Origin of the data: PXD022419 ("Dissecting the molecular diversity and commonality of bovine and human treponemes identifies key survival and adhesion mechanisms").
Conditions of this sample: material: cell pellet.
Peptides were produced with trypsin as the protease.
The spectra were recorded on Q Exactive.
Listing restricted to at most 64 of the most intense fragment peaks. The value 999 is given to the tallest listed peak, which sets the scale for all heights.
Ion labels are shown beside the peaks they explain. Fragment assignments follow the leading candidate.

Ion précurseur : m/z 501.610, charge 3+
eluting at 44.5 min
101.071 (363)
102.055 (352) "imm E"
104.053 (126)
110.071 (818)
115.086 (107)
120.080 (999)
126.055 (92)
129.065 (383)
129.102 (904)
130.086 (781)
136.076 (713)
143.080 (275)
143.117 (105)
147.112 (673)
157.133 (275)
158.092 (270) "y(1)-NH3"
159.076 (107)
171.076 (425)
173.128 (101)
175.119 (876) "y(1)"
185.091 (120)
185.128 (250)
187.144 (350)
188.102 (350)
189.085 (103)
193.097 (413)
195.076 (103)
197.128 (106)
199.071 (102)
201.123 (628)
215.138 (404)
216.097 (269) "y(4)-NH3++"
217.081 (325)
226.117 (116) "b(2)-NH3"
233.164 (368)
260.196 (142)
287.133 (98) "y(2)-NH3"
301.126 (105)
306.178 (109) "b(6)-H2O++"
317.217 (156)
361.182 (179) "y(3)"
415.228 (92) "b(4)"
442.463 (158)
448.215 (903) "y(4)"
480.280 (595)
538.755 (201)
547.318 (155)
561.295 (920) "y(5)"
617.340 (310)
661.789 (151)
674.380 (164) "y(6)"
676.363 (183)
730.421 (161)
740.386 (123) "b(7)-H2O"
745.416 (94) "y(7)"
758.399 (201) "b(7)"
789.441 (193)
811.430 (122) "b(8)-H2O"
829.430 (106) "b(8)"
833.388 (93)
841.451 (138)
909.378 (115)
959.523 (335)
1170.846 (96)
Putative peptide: KNTALTEAILSGER
Reliability: 99%
Molecular formula: C63H111N19O23
Backbone bonds with an ion: 7 of 13
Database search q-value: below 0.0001
Further peaks fit a co-eluting peptide: NTTDITQLHYGIK/3 at m/z 501.93, with y(1) (147.112), y(2) (260.196), y(3) (317.217), y(4) (480.280), y(5) (617.340), y(6) (730.421), y(8) (959.523)